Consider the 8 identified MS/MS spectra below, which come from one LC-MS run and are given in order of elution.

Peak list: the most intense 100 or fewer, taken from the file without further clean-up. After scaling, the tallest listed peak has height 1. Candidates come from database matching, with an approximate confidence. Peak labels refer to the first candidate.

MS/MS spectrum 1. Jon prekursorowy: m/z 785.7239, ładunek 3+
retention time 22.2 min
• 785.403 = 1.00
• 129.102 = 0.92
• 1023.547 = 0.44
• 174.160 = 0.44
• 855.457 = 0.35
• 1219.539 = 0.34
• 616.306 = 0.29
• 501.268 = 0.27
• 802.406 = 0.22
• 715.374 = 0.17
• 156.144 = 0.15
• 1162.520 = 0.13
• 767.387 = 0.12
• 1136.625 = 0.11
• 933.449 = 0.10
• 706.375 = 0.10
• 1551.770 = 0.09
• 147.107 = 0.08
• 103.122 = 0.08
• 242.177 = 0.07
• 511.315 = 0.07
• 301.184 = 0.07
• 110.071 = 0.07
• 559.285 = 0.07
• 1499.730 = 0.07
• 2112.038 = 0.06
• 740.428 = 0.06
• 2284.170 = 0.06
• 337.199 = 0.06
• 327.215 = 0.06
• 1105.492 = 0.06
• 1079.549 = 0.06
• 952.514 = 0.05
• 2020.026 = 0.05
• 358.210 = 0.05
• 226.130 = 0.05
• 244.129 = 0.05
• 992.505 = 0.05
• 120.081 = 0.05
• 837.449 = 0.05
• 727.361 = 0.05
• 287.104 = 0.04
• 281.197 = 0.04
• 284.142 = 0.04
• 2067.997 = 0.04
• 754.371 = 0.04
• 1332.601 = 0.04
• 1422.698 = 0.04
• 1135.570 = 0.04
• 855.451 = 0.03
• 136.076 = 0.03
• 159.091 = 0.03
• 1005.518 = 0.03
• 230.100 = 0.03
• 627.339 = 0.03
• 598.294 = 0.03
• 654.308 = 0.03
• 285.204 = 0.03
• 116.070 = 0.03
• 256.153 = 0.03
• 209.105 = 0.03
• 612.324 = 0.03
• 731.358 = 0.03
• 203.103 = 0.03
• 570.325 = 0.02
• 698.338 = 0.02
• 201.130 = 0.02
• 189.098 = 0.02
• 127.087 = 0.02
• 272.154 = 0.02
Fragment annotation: 129.10 y1-H2O | 1023.55 b11 | 855.46 b9 | 1219.54 y15 | 616.31 y8 | 802.41 y10 | 715.37 y9 | 1162.52 y14 | 1136.63 b12 | 933.45 y11 | 301.18 y3 | 559.29 y7 | 740.43 b8 | 1105.49 y13 | 952.51 b10 | 358.21 y4 | 244.13 int(TAA) | 837.45 b9-H2O | 627.34 b7 | 598.29 y8-H2O | 203.10 int(TT) | 570.33 b6 | 698.34 y9-NH3
Proposed sequence: KPTTAAGLDPAIGGGDMSVGGGSGPGK - 99%
Bond coverage: 16 of 26
Order not fixed by the main ion series: K1-A6, G15-D16, G21-S23, P25-K27

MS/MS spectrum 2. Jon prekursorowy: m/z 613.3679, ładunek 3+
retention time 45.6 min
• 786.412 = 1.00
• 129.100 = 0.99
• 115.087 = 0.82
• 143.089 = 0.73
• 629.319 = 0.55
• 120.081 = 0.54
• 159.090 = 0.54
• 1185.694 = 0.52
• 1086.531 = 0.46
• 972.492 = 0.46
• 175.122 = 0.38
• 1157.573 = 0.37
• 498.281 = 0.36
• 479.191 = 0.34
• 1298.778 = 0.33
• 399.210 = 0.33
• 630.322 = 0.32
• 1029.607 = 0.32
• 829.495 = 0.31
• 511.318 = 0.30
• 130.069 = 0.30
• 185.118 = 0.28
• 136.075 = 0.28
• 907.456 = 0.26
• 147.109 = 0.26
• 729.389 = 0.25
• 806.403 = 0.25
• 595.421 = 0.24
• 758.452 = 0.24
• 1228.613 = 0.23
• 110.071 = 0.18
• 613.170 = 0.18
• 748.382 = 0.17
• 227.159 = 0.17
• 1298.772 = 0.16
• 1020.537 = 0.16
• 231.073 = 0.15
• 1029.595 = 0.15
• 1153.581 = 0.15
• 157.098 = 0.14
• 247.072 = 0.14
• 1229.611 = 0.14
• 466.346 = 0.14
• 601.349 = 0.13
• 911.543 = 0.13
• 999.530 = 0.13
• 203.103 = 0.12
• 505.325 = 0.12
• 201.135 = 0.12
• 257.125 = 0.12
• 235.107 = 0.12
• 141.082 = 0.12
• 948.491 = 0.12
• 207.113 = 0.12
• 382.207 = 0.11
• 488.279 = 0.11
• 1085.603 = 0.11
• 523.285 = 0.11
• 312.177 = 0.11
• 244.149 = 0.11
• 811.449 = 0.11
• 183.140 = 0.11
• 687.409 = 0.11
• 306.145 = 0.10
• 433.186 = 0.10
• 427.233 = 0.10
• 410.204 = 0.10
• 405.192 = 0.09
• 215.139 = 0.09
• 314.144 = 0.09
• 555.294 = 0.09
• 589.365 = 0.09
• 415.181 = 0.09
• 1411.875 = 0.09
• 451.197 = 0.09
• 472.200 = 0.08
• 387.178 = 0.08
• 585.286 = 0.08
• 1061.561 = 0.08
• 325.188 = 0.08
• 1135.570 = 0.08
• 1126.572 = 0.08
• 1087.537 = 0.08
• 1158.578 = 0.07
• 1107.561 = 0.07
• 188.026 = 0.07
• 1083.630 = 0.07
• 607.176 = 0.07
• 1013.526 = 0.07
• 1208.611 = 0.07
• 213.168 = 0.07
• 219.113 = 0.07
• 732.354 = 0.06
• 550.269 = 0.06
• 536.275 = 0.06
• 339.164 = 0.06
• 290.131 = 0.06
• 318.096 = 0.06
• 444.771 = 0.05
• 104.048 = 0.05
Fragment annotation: 1185.69 y14 | 1298.78 y15 | 1029.61 y12 | 829.50 y10 | 758.45 y9 | 488.28 y6 | 523.29 b6-NH3 | 687.41 y8 | 427.23 b5 | 410.20 b5-NH3 | 1411.88 y16 | 339.16 b4-NH3
Proposed sequence: LGANAILGVSLAAAKAGAAAK - 90%
Bond coverage: 8 of 20
Order not fixed by the main ion series: L1-A5, G8-V9, S10-L11, A14-K15, A16-K21

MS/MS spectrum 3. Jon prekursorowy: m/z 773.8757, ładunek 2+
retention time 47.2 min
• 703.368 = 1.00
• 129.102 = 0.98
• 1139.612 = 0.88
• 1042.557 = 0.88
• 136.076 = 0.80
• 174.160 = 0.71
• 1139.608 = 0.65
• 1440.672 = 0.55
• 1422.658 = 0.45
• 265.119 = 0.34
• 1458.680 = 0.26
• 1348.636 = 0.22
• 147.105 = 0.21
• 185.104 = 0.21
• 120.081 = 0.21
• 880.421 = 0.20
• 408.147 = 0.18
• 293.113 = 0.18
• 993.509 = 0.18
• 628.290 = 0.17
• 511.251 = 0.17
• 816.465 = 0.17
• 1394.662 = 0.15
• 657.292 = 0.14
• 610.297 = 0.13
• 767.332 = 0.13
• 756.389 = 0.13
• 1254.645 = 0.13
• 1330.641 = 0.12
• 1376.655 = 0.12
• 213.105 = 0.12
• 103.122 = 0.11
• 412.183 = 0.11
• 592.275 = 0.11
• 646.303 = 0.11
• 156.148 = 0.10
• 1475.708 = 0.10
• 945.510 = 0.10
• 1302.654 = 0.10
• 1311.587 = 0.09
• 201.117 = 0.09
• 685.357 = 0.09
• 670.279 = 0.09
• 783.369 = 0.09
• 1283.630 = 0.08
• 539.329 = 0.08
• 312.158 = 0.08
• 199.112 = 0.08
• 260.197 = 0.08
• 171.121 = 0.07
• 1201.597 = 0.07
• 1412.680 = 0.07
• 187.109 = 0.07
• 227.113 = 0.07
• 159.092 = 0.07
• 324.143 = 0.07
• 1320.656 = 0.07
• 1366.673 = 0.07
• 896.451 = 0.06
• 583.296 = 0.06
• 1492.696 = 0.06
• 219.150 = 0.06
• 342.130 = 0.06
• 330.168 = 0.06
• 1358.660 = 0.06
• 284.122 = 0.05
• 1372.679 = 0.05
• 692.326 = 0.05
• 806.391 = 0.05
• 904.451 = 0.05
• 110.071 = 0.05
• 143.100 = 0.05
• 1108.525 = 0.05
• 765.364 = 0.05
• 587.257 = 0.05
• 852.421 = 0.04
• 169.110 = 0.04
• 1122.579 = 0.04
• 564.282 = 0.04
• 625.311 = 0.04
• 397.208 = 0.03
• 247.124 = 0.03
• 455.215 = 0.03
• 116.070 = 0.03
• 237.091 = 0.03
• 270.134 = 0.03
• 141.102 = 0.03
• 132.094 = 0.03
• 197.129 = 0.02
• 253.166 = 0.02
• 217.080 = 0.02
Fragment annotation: 129.10 y1-H2O | 1042.56 y8 | 136.08 immonium Y | 1139.61 y9 | 265.12 a2 | 408.15 b3 | 293.11 b2 | 816.47 y6 | 1254.65 y10 | 945.51 y7 | 783.37 int(PEWQEI) | 260.20 y2 | 159.09 immonium W | 1366.67 y11-NH3 | 342.13 int(EDP) | 765.36 p-NH3^2 | 1122.58 y9-NH3
Proposed sequence: YEDPPEWQEIIK - 99%
Bond coverage: 6 of 11
Order not fixed by the main ion series: Y1-E2, W7-I10, I11-K12

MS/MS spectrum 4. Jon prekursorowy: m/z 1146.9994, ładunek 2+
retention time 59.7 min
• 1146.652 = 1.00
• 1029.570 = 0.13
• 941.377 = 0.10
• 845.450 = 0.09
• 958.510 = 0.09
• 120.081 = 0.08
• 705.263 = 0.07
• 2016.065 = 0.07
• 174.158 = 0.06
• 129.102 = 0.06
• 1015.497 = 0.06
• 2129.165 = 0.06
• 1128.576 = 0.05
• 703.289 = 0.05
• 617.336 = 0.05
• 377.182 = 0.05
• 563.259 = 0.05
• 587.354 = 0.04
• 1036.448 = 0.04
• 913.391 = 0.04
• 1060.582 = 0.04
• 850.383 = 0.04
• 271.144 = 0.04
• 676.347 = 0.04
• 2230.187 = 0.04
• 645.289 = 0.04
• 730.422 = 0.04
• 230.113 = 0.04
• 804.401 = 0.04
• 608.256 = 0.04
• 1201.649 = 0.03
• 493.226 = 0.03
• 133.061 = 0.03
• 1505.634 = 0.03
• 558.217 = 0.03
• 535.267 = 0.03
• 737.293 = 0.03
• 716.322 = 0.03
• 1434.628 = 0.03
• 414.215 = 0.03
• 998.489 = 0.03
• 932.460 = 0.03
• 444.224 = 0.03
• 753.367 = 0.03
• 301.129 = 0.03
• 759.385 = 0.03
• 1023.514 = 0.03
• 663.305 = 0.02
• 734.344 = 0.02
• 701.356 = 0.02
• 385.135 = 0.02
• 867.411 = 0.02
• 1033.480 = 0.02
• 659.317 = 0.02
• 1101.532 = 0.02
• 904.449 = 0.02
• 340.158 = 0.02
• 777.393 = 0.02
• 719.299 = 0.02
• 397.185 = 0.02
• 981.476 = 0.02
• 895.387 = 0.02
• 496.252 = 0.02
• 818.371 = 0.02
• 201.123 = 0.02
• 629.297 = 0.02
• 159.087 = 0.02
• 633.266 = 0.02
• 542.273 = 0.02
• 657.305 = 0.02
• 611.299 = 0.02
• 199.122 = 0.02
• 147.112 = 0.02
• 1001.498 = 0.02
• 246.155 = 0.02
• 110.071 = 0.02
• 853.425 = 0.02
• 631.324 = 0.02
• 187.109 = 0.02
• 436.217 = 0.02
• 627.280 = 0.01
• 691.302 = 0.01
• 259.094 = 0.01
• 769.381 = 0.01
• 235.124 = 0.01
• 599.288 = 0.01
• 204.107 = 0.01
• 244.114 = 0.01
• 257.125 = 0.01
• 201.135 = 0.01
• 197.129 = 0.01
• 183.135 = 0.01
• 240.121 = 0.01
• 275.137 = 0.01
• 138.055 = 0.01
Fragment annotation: 120.08 immonium F | 129.10 y1-H2O | 1036.45 y10 | 850.38 y8 | 608.26 y6 | 493.23 y5 | 1505.63 y14-CH4SO | 737.29 y7 | 444.22 b5-H2O | 777.39 b8-H2O | 981.48 b9 | 201.12 b2 | 147.11 y1
Proposed sequence: SLFGGYVAWEM[Oxidation]GELEDGSDSK - 90%
Bond coverage: 8 of 20
Order not fixed by the main ion series: S1-L2, F3-W9, E10-M11, G12-E13, G17-S20

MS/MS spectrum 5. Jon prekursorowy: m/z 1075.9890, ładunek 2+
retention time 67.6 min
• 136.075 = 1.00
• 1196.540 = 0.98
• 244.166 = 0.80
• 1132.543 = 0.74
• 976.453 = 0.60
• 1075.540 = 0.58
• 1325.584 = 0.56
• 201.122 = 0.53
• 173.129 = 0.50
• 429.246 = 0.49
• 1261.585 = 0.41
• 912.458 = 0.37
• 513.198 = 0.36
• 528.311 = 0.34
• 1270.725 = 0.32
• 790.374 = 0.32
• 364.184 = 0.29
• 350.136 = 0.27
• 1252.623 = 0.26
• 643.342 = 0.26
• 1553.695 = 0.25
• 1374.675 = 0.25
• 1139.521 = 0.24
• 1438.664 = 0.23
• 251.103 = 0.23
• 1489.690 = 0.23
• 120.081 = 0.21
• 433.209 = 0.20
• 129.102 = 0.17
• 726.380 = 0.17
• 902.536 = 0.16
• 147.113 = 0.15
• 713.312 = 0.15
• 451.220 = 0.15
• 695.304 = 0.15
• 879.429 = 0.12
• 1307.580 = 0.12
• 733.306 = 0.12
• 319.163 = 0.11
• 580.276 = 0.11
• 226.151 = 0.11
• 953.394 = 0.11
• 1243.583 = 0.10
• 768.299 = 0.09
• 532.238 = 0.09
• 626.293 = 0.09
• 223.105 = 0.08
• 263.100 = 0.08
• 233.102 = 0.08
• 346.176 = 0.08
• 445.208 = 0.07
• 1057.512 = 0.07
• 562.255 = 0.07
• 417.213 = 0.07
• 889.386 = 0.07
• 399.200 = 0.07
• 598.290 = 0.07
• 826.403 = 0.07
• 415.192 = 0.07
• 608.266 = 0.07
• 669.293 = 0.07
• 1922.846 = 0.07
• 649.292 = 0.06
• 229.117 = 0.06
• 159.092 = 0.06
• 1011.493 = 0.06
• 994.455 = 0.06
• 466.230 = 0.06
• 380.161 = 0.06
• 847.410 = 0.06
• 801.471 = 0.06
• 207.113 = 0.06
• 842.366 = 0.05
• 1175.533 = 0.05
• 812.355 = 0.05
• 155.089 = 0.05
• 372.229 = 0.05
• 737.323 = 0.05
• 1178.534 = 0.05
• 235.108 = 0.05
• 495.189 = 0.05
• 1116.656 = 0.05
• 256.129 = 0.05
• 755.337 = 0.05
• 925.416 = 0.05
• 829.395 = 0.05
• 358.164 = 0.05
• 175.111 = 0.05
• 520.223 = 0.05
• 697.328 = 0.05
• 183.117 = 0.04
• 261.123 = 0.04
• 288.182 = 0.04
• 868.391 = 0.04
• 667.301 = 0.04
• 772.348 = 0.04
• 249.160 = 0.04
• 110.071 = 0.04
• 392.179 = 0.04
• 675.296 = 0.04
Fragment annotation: 136.08 immonium Y | 1196.54 y10 | 244.17 y2 | 1132.54 y10-CH4SO | 976.45 y8 | 1325.58 y11 | 201.12 b2 | 173.13 a2 | 429.25 y4 | 1261.59 y11-CH4SO | 912.46 y8-CH4SO | 513.20 int(YSFD) | 528.31 y5 | 790.37 y7 | 364.18 b3 | 350.14 int(SFD) | 643.34 y6 | 1553.70 y13 | 1374.68 y12-CH4SO | 1139.52 y9 | 1438.66 y12 | 251.10 int(YS) | 1489.69 y13-CH4SO | 120.08 immonium F | 433.21 b4-H2O | 129.10 y1-H2O | 726.38 y7-CH4SO | 147.11 y1 | 713.31 b6 | 451.22 b4 | 695.30 b6-H2O | 1307.58 y11-H2O | 580.28 b5-H2O | 346.18 b3-H2O | 598.29 b5 | 826.40 b7 | 229.12 int(DL) | 159.09 immonium W | 994.46 b9-H2O | 207.11 int(SF-CO) | 842.37 y14-NH3^2 | 1175.53 b10 | 372.23 y3 | 1178.53 y10-H2O | 235.11 int(SF) | 358.16 int(DLE)
Proposed sequence: SLYSFDLEGYWM[Oxidation]DVGQPK - 99%
Bond coverage: 16 of 17
Order not fixed by the main ion series: S1-L2

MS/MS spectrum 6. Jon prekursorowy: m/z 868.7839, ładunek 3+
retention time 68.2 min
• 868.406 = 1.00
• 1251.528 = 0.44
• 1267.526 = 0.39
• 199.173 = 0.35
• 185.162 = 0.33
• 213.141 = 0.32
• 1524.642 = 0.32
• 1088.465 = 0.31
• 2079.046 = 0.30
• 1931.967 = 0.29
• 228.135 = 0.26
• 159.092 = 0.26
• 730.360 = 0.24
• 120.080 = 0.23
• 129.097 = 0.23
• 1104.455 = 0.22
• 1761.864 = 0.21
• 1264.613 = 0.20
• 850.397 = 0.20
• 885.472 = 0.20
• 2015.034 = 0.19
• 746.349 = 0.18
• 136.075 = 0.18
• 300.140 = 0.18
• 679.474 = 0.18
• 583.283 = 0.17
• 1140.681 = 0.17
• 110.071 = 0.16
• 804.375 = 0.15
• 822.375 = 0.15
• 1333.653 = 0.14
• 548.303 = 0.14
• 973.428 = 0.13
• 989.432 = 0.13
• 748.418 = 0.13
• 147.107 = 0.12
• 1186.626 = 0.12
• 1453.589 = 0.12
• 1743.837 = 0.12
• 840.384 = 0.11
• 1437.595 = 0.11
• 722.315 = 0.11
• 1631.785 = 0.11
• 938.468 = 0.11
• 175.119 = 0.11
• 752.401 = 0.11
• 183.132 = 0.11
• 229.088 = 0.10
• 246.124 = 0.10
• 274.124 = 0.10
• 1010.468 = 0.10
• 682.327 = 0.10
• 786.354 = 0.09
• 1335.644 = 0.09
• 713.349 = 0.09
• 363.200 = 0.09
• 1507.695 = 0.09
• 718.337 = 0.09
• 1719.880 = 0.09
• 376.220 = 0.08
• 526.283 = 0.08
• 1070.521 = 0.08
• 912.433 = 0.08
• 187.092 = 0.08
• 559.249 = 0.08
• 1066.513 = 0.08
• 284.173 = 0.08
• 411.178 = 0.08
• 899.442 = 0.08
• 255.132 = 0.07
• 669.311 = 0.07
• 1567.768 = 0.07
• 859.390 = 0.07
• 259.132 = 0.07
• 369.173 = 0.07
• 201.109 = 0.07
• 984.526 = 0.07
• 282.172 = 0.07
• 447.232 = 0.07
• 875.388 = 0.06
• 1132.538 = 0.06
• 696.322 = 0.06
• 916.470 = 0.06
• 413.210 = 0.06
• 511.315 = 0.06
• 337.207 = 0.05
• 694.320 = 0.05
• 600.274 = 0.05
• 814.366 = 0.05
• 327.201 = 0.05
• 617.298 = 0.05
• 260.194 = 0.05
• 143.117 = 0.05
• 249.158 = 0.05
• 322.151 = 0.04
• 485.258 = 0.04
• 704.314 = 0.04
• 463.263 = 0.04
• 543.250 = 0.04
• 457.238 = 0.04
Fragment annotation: 2079.05 y19 | 1931.97 y18 | 120.08 immonium F | 1761.86 y16 | 885.47 y8 | 2015.03 y19-CH4SO | 110.07 immonium H | 1333.65 y12 | 548.30 y5 | 748.42 y7 | 1186.63 y11 | 1743.84 y16-H2O | 752.40 y14^2 | 713.35 b7-NH3 | 1719.88 b16 | 376.22 y3 | 1070.52 b20-H2O^2 | 984.53 y9
Proposed sequence: IINNAFGIEEGLM[Oxidation]TTVHSITATQK - 90%
Bond coverage: 11 of 23
Order not fixed by the main ion series: I1-A5, G7-I8, G11-L12, S18-I19, T20-A21, T22-K24

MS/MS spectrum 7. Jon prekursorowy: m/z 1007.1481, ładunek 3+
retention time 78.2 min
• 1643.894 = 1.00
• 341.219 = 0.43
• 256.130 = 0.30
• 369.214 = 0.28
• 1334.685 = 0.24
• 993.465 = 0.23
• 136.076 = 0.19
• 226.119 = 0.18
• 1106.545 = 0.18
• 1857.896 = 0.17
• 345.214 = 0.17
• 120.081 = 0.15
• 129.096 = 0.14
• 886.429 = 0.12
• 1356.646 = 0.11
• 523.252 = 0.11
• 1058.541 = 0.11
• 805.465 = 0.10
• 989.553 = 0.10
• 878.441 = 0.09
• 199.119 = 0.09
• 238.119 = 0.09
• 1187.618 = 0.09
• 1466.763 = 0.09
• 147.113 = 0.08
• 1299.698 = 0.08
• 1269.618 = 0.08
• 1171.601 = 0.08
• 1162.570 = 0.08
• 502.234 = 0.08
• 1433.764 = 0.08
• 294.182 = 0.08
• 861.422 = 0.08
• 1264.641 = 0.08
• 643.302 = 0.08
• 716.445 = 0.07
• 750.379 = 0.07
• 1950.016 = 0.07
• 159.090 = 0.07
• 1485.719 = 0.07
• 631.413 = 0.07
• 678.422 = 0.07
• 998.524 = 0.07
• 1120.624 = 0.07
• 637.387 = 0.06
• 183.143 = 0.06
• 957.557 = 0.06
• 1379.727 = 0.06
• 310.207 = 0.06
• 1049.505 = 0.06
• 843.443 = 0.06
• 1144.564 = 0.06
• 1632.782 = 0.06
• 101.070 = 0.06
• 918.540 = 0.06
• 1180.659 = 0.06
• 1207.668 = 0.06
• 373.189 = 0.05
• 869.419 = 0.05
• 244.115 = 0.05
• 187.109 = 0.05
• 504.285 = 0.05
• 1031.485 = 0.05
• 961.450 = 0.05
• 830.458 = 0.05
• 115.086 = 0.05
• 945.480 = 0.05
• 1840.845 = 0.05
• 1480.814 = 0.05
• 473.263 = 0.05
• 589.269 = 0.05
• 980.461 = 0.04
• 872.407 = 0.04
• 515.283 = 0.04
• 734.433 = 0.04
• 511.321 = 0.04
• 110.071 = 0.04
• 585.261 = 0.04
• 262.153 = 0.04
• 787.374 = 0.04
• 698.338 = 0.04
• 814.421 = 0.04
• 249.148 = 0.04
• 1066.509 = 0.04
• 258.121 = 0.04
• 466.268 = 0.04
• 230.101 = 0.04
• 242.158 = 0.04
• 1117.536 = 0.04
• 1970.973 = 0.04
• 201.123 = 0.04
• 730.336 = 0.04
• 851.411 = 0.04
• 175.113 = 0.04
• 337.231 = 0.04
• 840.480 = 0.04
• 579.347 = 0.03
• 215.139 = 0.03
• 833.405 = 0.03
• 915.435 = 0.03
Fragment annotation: 993.47 y8 | 136.08 immonium Y | 1106.55 y9 | 1857.90 y15 | 120.08 immonium F | 886.43 b9 | 1356.65 y11 | 523.25 y4 | 878.44 y7 | 147.11 y1 | 1269.62 y10 | 1162.57 b11 | 502.23 int(PQFE) | 294.18 y2 | 861.42 y7-NH3 | 643.30 b6 | 750.38 y6 | 1049.51 b10 | 1144.56 b11-H2O | 1632.78 y13 | 101.07 immonium Q | 373.19 int(PQF) | 869.42 b9-NH3 | 1031.49 b10-H2O | 1840.85 y15-NH3 | 872.41 y14-NH3^2 | 787.37 b8 | 1970.97 y16 | 730.34 b7
Proposed sequence: ATQENVSGVYLPQFESYIDQNINDFK - 99%
Bond coverage: 16 of 25
Order not fixed by the main ion series: A1-V6, P12-Q13, F14-E15, N21-I22, N23-D24

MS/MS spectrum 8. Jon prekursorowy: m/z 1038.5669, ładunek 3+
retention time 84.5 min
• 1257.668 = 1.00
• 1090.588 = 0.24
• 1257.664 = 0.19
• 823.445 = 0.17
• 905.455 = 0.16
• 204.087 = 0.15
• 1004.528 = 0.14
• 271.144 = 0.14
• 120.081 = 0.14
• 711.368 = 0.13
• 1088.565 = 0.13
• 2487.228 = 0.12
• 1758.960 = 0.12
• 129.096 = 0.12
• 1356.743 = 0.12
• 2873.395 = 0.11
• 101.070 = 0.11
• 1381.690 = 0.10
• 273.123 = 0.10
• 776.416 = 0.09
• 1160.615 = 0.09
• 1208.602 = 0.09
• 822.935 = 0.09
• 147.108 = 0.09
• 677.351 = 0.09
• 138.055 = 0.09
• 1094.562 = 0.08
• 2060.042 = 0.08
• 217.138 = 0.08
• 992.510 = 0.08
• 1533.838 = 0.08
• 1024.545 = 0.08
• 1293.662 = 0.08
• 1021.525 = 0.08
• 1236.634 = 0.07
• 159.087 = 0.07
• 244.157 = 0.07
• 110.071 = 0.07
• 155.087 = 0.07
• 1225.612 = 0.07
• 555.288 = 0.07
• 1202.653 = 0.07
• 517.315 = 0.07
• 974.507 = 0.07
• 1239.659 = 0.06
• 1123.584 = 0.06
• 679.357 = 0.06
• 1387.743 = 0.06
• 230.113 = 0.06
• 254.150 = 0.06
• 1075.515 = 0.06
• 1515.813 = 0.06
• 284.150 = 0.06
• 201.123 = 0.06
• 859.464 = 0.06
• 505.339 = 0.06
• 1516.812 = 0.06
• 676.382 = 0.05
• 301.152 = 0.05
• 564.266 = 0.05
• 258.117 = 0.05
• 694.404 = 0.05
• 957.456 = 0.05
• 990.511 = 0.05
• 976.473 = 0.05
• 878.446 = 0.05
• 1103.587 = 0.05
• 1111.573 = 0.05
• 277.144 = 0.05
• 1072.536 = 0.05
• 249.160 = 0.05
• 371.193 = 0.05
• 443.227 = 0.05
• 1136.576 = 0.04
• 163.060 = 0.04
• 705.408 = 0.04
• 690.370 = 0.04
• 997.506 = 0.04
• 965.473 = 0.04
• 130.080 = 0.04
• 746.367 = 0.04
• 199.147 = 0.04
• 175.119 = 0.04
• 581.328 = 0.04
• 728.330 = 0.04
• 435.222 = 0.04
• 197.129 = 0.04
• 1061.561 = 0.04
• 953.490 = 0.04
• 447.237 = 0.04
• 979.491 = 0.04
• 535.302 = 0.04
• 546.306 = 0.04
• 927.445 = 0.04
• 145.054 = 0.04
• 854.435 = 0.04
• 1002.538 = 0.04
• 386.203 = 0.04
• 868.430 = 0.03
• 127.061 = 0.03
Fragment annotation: 1257.67 y13 | 1090.59 b11 | 905.46 y9 | 1004.53 y10 | 1356.74 y14 | 101.07 immonium Q | 273.12 b3 | 776.42 y8 | 1160.62 y12 | 822.94 b16^2 | 677.35 y7 | 110.07 immonium H | 974.51 b10-NH3 | 1239.66 y13-H2O | 1387.74 b14 | 254.15 int(VPG) | 564.27 y6 | 1103.59 y11 | 371.19 int(EQL) | 443.23 b5 | 581.33 int(PGVVEV) | 435.22 y5 | 386.20 b4
Proposed sequence: SGQIGILANHVPTVEQLVPGVVEVLEGSGSK - 99%
Bond coverage: 16 of 30
Order not fixed by the main ion series: S1-Q3, I6-V11, P12-V14, E15-Q16, G27-K31

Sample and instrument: Digested with trypsin.